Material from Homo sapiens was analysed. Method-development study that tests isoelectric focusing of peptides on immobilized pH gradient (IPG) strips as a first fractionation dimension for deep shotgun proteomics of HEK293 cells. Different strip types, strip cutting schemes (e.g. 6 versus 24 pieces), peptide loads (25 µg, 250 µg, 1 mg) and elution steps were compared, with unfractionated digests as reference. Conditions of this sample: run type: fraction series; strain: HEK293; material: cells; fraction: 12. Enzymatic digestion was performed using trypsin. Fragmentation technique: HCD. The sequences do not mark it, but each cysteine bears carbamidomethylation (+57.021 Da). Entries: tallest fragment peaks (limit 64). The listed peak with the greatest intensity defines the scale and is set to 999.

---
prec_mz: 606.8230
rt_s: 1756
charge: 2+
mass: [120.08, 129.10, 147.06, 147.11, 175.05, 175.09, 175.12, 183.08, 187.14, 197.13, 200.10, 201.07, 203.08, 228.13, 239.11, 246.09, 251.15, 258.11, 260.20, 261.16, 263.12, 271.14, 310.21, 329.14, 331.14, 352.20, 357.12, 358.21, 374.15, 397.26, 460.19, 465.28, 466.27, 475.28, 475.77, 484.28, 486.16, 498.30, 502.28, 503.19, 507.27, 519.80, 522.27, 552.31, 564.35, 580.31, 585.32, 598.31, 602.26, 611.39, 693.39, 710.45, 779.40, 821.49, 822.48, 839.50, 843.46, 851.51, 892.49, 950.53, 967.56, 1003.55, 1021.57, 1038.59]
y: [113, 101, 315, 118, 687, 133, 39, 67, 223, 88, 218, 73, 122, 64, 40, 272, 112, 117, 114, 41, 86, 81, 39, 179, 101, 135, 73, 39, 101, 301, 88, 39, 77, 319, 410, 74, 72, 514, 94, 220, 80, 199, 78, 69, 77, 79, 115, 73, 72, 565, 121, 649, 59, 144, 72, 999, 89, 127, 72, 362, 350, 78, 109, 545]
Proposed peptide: [Carbamyl]-MAQEVLTHLK (prob. 0.99)
PTMs: carbamylation on the N-terminus
Molecular formula: C52H89N15O16S
Monoisotopic mass: 1211.6332 Da
Precursor error: -1.5 ppm
Intensity explained: 77%
Bond coverage: 9 of 9
From protein: Exportin-1 (XPO1, O14980)
Protein positions: 45-54
Precursor neutral mass: 1211.631 Da
Order not fixed by the main ion series: none
Fragment matches: 129.10: y1-H2O, 147.06: a1, 147.11: y1, 175.05: b1, 200.10: internal AQ, 239.11: internal TH, 246.09: b2, 251.15: internal HL, 258.11: internal QE, 260.20: y2, 329.14: internal AQE, 352.20: internal LTH, 357.12: b3-NH3, 374.15: b3, 397.26: y3, 465.28: internal LTHL, 475.28: y8-H2O++, 475.77: y8-NH3++, 484.28: y8++, 486.16: b4-NH3, 498.30: y4, 503.19: b4, 519.80: y9++, 598.31: precursor-NH3++, 602.26: b5, 611.39: y5, 710.45: y6, 821.49: y7-H2O, 822.48: y7-NH3, 839.50: y7, 950.53: y8-NH3, 967.56: y8, 1021.57: y9-NH3, 1038.59: y9